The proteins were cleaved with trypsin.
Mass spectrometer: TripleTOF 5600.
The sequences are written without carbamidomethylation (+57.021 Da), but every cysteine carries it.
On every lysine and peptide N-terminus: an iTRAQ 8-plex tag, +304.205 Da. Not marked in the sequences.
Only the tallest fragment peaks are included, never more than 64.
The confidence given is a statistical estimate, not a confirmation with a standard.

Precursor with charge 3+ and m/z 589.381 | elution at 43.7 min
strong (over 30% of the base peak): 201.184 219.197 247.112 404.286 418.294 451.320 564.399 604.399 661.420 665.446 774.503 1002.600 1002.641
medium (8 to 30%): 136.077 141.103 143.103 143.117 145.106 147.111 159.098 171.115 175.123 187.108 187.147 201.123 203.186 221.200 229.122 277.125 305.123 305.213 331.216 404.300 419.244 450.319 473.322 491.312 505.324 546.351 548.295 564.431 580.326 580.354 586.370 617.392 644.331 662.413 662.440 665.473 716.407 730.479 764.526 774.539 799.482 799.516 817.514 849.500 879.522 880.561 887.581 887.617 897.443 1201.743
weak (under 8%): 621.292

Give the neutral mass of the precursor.
Result 1765.121 Da; calc: (m/z − 1.00728) × 3.

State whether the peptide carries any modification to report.
No modification to report.

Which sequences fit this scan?
VSIGILDVTLK (near certain)

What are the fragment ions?
305.213: whole tag | 404.286: b1 | 451.320: y1 | 491.312: b2 | 564.399: y2 | 604.399: b3 | 661.420: b4 | 665.446: y3 | 764.526: y4 | 774.503: b5 | 887.581: b6 | 1002.600: b7